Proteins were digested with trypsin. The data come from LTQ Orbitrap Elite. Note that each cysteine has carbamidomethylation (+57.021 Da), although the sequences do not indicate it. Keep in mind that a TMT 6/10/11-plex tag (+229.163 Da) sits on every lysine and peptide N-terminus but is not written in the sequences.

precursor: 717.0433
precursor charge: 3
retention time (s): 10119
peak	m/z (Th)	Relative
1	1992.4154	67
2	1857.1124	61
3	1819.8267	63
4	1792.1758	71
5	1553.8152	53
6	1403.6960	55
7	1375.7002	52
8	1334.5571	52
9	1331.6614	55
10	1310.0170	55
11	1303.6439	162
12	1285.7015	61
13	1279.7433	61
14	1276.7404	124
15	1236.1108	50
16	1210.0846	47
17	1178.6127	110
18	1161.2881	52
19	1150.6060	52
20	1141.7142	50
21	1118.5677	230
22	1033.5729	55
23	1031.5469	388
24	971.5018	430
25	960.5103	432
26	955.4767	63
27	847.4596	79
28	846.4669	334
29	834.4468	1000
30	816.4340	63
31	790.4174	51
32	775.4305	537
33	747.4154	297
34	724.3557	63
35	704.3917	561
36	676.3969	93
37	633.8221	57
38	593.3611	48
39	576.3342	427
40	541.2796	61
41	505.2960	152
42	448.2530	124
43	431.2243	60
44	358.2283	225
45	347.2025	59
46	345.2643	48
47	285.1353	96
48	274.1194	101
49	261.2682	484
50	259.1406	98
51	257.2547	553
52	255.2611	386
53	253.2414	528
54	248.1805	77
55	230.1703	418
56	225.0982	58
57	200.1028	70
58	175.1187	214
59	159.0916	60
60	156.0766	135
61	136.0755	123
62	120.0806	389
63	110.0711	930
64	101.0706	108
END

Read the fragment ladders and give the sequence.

A precursor at m/z 717.0433 with charge 3+ means a neutral mass of 2148.108 Da.

y ions in order from the C-terminus, measured from water plus a proton (19.018):
y1 175.1187: +156.1009 = R
y3 347.2025: +172.0838 = tentatively A + T, order unknown
y4 448.2530: +101.0505 = T
y6 747.4154: +299.1624 = tentatively L/I + W, order unknown
y7 834.4468: +87.0314 = S
y8 971.5018: +137.0550 = H
y9 1118.5677: +147.0659 = F
y11 1303.6439: +185.0762 = tentatively A + N, or G + Q, order unknown
Gap between the last y ion and the whole peptide (MH+): 845.47 = a stretch that the mass alone does not identify

b ions read from the N-terminal end; the starting point is a proton (1.007):
b1 358.2283: +357.2210 = Q with the terminal +229.16
b2 505.2960: +147.0677 = F
b3 576.3342: +71.0382 = A
b4 704.3917: +128.0575 = Q
b5 775.4305: +71.0388 = A
b6 846.4669: +71.0364 = A
b7 960.5103: +114.0434 = N
b8 1031.5469: +71.0366 = A
b9 1178.6127: +147.0658 = F

Putting the steps together: QFAQAANAFHS[299.1624]T[172.0838]R. This is not a full sequence.

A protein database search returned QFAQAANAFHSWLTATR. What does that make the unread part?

WL accounts for the 299.1624 gap (calc. 299.163).
AT accounts for the 172.0838 gap (calc. 172.085).
Whole peptide: calculated 2148.107 Da, measured 2148.108.

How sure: 99%
Fragment ions:
y7: 834.4468
imm(H): 110.0711
b4: 704.3917
b5: 775.4305
b7: 960.5103
y8: 971.5018
b3: 576.3342
cleaved tag: 230.1703
imm(F): 120.0806
b8: 1031.5469
b6: 846.4669
y6: 747.4154
y9: 1118.5677
b1: 358.2283
y1: 175.1187
y11: 1303.6439
b2: 505.2960
y4: 448.2530
b9: 1178.6127
imm(Q): 101.0706
int. SW: 274.1194
y2-NH3: 259.1406
int. FH: 285.1353
a4: 676.3969
int. AQ: 200.1028
y7-H2O: 816.4340
y4-NH3: 431.2243
imm(W): 159.0916
y3: 347.2025
int. HS: 225.0982